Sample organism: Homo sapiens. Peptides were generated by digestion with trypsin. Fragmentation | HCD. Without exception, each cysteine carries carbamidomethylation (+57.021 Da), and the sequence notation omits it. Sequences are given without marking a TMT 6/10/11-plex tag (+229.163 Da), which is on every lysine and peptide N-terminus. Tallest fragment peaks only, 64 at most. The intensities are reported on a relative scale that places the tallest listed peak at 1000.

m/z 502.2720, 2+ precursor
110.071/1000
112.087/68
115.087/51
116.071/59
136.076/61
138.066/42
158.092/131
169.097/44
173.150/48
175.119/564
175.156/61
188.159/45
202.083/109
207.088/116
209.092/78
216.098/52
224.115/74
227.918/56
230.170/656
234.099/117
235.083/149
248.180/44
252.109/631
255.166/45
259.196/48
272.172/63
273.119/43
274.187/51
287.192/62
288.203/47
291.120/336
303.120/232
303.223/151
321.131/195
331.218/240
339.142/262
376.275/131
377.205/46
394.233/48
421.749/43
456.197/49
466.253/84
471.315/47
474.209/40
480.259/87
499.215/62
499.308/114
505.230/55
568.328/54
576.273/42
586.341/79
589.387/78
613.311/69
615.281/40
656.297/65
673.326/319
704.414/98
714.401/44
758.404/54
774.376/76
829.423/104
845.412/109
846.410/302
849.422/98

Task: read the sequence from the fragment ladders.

Charge 2+ and m/z 502.2720 put the neutral mass of the precursor at 1002.529 Da.

y ions, from the C-terminus, starting at water plus a proton (19.018):
y1 175.119: +156.101 = R
y(n) 505.230: +330.111 = an open gap
y(n) 576.273: +71.043 = A
y(n) 673.326: +97.053 = P
Gap from the last y ion to MH+: 330.21 = T with the terminal +229.16

b-ion series, N-terminus onward, starting at 1.007 (a proton):
b1 331.218: +330.211 = T with the terminal +229.16
b3 499.308: +168.090 = a mass that would fit A + P
b4 586.341: +87.033 = S
b5 714.401: +128.060 = Q
b6 829.423: +115.022 = D
From the last b ion up to MH+ less water: 156.10 = R

It matches TPASQDR, which is 1002.530 Da by calculation.

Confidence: 99%
Matched peaks:
imm. R-NH3 112.09
y1-NH3 158.09
y1 175.12
cleaved tag 230.17
y2-NH3 273.12
a1 303.22
b1 331.22
a3 471.32
int. PASQD 499.22
b3 499.31
y4 505.23
b4-H2O 568.33
y5 576.27
b4 586.34
y6-NH3 656.30
y6 673.33
b5 714.40
b6 829.42